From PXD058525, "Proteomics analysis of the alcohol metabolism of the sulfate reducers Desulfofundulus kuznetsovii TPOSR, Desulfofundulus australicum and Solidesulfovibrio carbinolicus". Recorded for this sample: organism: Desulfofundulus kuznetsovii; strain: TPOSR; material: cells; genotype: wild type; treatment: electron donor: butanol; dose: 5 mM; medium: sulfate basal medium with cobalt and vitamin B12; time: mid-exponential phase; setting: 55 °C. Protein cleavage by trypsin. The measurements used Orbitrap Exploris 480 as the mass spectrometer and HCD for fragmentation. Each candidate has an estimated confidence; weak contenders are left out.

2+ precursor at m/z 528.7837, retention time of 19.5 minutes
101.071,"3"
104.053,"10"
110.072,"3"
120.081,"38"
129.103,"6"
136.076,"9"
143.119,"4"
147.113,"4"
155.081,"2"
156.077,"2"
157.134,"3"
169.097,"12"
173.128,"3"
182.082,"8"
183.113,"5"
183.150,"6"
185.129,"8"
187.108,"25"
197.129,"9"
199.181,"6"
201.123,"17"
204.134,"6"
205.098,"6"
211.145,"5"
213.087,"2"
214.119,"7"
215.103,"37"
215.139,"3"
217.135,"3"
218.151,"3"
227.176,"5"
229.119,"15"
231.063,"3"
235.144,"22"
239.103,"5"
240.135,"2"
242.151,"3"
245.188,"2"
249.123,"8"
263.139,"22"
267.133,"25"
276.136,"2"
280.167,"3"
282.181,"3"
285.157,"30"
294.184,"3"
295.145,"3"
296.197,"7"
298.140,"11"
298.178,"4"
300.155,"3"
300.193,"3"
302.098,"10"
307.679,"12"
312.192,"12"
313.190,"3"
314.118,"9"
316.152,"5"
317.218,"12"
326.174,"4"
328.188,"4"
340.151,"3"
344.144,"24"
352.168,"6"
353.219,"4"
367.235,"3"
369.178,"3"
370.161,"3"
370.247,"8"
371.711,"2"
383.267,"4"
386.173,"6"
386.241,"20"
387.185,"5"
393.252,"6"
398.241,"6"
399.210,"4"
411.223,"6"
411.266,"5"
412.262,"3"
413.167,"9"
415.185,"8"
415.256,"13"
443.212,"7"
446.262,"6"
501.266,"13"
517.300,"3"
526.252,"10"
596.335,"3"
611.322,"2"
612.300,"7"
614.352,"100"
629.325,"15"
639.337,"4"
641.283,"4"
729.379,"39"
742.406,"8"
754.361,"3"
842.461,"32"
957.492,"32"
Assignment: VDIDPAEIGK (firm)
Calculated monoisotopic mass: 1055.5499 Da | Error: +2.8 ppm | Specificity: one end was not made by the enzyme | Residues the ladder does not order: none
Annotation:
y(1): 147.113
y(2): 204.134
y(3): 317.218
y(4): 446.262
y(5): 517.300
y(6): 614.352
y(6)^2: 307.679
y(7): 729.379
y(8): 842.461
y(9): 957.492
b(2): 215.103
b(3): 328.188
b(4): 443.212
y(1)-18: 129.103
a(2): 187.108
a(3): 300.193
int(PAE): 298.140
int(EIG): 300.155
int(IDP): 326.174
int(DID): 344.144
int(PAEI): 411.223
int(DPAE): 413.167